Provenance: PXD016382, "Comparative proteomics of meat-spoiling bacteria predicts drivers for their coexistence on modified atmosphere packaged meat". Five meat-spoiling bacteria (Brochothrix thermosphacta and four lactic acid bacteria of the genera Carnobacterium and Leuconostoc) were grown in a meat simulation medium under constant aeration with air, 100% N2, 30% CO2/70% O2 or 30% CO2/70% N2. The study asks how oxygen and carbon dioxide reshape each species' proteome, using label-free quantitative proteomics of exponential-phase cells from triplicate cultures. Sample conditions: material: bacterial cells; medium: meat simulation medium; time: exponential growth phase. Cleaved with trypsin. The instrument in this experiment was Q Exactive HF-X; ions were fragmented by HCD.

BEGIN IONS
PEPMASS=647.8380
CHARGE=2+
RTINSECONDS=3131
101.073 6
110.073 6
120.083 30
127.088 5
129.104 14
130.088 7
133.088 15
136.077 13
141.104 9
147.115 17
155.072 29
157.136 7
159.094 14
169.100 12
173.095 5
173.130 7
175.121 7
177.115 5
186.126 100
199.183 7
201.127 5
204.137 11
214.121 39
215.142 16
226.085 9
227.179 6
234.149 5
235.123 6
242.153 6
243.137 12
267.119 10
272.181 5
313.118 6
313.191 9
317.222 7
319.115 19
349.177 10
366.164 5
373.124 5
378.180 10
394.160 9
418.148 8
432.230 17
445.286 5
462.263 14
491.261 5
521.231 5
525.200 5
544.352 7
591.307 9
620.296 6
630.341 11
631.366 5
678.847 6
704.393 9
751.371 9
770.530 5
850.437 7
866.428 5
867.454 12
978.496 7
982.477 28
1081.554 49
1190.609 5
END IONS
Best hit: NVVDYLELSDK [high]
Chemical formula: C57H91N13O21 | Calculated monoisotopic mass: 1293.6452 Da | Intensity explained: 50% | Taxon: Carnobacterium maltaromaticum | Neutral mass: 1293.661 Da | Order not fixed by the main ion series: N1-V2, S9-D10
Peak assignments: a2 (186.126), y9 (1081.554), b2 (214.121), y8 (982.477), y1 (147.115), int LE-CO (215.142), y4 (462.263), y1-H2O (129.104), immonium Y (136.077), y7 (867.454), int LE (243.137), y3 (349.177), b3 (313.191), y6 (704.393), y5 (591.307), int LS-CO (173.130), y1-NH3 (130.088), y7-NH3 (850.437), int LS (201.127), int DYLE (521.231)